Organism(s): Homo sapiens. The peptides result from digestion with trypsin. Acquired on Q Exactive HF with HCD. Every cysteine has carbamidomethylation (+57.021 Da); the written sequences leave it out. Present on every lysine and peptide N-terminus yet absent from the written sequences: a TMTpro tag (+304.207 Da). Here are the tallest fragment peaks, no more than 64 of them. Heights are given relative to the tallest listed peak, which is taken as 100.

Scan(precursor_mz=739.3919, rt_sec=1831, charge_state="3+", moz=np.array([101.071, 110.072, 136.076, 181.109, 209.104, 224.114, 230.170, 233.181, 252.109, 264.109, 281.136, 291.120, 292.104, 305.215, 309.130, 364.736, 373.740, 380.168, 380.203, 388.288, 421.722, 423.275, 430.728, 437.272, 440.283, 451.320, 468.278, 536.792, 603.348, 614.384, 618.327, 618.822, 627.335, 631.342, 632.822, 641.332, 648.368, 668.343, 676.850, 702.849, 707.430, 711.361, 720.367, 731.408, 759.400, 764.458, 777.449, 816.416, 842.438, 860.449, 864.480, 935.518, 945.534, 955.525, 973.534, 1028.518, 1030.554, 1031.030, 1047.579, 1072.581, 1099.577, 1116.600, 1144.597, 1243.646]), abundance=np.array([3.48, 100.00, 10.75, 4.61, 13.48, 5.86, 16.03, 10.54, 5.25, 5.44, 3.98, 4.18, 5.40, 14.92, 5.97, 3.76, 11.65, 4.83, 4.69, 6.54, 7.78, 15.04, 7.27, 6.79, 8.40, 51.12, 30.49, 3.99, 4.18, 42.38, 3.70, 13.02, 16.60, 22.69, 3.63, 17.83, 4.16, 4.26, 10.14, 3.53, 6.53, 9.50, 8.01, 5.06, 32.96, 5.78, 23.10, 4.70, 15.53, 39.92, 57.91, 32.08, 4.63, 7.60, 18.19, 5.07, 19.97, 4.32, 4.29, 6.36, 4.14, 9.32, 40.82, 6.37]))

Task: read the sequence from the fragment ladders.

Neutral mass 2215.154 Da (precursor m/z 739.3919, 3+).

With water plus a proton (19.018) as the starting point, the y ladder from the C-terminus reads:
y1 451.320: +432.302 = K(+304.21)
y2 614.384: +163.064 = Y
y3 777.449: +163.065 = Y
y4 864.480: +87.031 = S
y5 935.518: +71.038 = A
y6 1072.581: +137.063 = H
y8 1243.646: +171.065 = a gap consistent with G + N
What is left from the last y ion to MH+: 972.52 = an open gap

We read the b series from the N-terminus, starting from a proton (1.007):
b1 468.278: +467.271 = Y with the terminal +304.21
b2 631.342: +163.064 = Y
b3 759.400: +128.058 = Q
b4 860.449: +101.049 = T
b5 973.534: +113.085 = L/I
b6 1030.554: +57.020 = G
b7 1144.597: +114.043 = N

The peptide matched here is YYQTIGNHASYYK; its mass is calculated as 2215.156 Da. The steps do not tell L from I, so the letters chosen there are not shown by the ladders.

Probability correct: 99%
Assignments:
immonium Q: 101.071
immonium H: 110.072
immonium Y: 136.076
int(HA-CO): 181.109
int(HA): 209.104
int(NH-CO): 224.114
int(NH): 252.109
intact tag: 305.215
int(GNH): 309.130
int(GNHA): 380.168
a1: 440.283
y1: 451.320
b1: 468.278
y6++: 536.792
a2: 603.348
y2: 614.384
b2: 631.342
b8-NH3++: 632.822
b8++: 641.332
b9-NH3++: 668.343
b9++: 676.850
b10-H2O++: 711.361
b10++: 720.367
a3: 731.408
b3: 759.400
y3: 777.449
b4-H2O: 842.438
b4: 860.449
y4: 864.480
y5: 935.518
a5: 945.534
b5-H2O: 955.525
b5: 973.534
b6: 1030.554
y6: 1072.581
a7: 1116.600
b7: 1144.597
y8: 1243.646